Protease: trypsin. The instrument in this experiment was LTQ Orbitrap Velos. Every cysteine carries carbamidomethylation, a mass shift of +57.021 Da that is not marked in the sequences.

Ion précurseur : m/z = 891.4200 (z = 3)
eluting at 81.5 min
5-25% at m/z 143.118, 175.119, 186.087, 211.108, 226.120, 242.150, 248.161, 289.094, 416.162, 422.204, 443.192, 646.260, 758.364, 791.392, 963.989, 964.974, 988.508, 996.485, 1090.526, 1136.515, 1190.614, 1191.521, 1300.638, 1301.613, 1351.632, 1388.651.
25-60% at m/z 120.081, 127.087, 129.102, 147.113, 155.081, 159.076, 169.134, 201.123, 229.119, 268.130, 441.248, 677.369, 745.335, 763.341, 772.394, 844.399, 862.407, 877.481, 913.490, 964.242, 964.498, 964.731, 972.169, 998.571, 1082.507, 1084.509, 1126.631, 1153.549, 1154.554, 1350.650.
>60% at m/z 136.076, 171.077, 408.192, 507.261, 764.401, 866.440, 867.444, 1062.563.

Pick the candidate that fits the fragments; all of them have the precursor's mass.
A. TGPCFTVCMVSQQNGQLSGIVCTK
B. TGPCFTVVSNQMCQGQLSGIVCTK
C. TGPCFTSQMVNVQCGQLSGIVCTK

Choice B (TGPCFTVVSNQMCQGQLSGIVCTK).

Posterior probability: 0.99
Fragment matches: imm F (120.081) | y1-H2O (129.102) | y1 (147.113) | b2 (159.076) | y2 (248.161) | y3 (408.192) | b4 (416.162) | y4 (507.261) | b6-H2O (646.260) | y6 (677.369) | b7-H2O (745.335) | b7 (763.341) | y7 (764.401) | b8-H2O (844.399) | b8 (862.407) | y8 (877.481) | y9-NH3 (988.508) | y18-NH3²⁺ (996.485) | y10 (1062.563) | y11 (1190.614) | y12 (1350.650)